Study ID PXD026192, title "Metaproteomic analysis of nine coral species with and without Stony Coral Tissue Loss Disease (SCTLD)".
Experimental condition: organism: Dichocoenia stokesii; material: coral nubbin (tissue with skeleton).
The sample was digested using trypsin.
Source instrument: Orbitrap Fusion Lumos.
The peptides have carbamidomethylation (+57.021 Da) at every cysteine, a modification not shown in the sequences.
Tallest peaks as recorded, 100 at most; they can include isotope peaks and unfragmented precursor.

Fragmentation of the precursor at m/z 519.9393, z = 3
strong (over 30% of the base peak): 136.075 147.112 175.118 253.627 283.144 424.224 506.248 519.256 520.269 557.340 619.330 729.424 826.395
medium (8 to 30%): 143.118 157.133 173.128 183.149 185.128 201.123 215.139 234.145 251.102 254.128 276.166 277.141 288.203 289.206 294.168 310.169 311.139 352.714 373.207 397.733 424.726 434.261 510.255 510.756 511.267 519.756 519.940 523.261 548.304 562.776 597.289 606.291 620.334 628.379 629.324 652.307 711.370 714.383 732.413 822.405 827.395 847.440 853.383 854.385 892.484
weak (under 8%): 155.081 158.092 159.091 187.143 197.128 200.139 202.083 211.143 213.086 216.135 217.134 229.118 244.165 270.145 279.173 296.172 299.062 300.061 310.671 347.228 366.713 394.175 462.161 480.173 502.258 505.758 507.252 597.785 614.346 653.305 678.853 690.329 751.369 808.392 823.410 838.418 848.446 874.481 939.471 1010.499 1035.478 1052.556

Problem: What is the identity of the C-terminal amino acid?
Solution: Lysine, i.e. K.

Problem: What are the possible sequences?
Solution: HRPDLIDYNSLSK
Confidence: 99%

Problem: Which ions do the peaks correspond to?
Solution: 147.112 -> y1 | 234.145 -> y2 | 347.228 -> y3 | 434.261 -> y4 | 548.304 -> y5 | 711.370 -> y6 | 826.395 -> y7 | 939.471 -> y8 | 1052.556 -> y9 | 294.168 -> b2 | 506.248 -> b4 | 253.627 -> b4++ | 619.330 -> b5 | 310.169 -> b5++ | 732.413 -> b6 | 366.713 -> b6++ | 847.440 -> b7 | 424.224 -> b7++ | 1010.499 -> b8 | 505.758 -> b8++ | 562.776 -> b9++ | 606.291 -> b10++ | 216.135 -> y2-H2O | 808.392 -> y7-H2O | 277.141 -> b2-NH3 | 373.207 -> b3-H2O | 597.289 -> b10-H2O++ | 519.940 -> parent+++ | 173.128 -> internal SL-CO | 201.123 -> internal SL | 202.083 -> internal NS | 213.086 -> internal PD | 229.118 -> internal DL | 480.173 -> internal DYNS | 136.075 -> immonium Y | 254.128 -> b4++ iso1 | 310.671 -> b5++ iso1 | 424.726 -> b7++ iso1 | 507.252 -> b4 iso1 | 597.785 -> b10-H2O++ iso1 | 620.334 -> b5 iso1 | 827.395 -> y7 iso1 | 848.446 -> b7 iso1
Further peaks fit a co-eluting peptide: FYTAPTAIR, charge 2, m/z 520.28; its peaks: 175.118 -> y1 | 288.203 -> y2 | 311.139 -> b2 | 557.340 -> y5 | 628.379 -> y6 | 729.424 -> y7 | 892.484 -> y8